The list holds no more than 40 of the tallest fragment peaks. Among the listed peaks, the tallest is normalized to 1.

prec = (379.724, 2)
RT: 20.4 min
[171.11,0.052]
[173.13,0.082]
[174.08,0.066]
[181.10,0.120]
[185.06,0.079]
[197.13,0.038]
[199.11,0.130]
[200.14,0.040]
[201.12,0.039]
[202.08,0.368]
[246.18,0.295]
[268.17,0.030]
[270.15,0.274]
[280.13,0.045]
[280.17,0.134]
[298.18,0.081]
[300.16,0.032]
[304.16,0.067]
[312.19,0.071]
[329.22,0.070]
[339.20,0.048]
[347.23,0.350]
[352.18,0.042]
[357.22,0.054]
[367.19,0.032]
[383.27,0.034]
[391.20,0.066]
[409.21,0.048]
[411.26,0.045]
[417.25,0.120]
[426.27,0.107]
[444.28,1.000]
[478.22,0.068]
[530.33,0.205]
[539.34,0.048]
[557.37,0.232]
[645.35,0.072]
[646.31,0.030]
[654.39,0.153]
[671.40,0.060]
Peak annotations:
246.18,y2
347.23,y3
444.28,y4
557.37,y5
671.40,y6
202.08,b2
329.22,y3-18
426.27,y4-18
654.39,y6-17
185.06,b2-17
171.11,internal PT-28
173.13,internal TV-28
181.10,internal PT-18
199.11,internal PT
201.12,internal TV
280.17,internal PTV-18
298.18,internal PTV
312.19,internal LPT
411.26,internal LPTV
Plausible peptides:
1. SNLPTVK | very high
Modified residues: none
Elemental formula: C33H59N9O11
Monoisotopic mass: 757.4334 Da
Bonds covered: 5 of 6
Observed mass: 757.433 Da
Termini: one end was not made by the enzyme
Residues the ladder does not order: V6-K7

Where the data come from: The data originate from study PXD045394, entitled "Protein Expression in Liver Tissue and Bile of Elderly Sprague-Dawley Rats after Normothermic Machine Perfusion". Origin (species): Rattus norvegicus. Sample conditions: strain: Sprague-Dawley; material: liver tissue. The proteins were cleaved with trypsin. Spectra from impact II.